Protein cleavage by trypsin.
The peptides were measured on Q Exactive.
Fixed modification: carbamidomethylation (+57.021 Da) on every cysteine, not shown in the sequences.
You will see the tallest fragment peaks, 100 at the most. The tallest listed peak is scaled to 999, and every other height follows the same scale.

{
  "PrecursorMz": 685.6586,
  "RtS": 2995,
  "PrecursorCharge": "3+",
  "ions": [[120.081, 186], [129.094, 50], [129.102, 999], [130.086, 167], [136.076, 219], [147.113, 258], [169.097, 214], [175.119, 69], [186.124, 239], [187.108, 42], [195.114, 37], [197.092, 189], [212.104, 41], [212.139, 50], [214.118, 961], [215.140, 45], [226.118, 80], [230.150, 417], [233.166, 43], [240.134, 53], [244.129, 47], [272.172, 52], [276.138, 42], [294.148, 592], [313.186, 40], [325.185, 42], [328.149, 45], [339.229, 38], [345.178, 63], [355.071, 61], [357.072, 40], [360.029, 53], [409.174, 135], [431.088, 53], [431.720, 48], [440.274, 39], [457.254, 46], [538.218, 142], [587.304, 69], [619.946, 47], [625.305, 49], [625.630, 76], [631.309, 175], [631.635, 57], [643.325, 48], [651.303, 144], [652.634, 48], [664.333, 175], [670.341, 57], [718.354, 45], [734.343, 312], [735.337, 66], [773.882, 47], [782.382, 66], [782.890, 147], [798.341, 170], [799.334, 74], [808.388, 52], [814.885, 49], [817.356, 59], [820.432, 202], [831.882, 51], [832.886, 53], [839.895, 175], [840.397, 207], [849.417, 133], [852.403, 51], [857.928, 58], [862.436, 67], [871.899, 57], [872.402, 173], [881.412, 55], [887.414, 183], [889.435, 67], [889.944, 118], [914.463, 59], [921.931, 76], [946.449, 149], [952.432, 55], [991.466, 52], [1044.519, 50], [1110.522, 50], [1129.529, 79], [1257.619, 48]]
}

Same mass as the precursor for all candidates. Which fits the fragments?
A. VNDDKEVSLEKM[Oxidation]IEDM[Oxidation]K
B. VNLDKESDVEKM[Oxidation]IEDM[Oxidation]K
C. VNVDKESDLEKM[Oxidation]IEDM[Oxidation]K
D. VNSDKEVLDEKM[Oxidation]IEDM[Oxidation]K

The peptide is VNVDKESDLEKM[Oxidation]IEDM[Oxidation]K (C). How many b and y ions match? 11 for A, 10 for B, 13 for C and 10 for D.

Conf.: confident
Peak annotations: y1-H2O 129.102 | y1-NH3 130.086 | y1 147.113 | a2 186.124 | b2-NH3 197.092 | b2 214.118 | y2-CH4SO 230.150 | y2-H2O 276.138 | y2 294.148 | b3 313.186 | y3-CH4SO 345.178 | y3 409.174 | y4 538.218 | y5-CH4SO 587.304 | y5 651.303 | y16 3+ 652.634 | y6-CH4SO 734.343 | y6 798.341 | b14-H2O 2+ 814.885 | y14-CH4SO 2+ 839.895 | y14-CH4SO 2+ 13C 840.397 | y7-CH4SO 862.436 | y14 2+ 871.899 | b15-H2O 2+ 872.402 | b15 2+ 881.412 | b8 887.414 | b10 1129.529 | b11 1257.619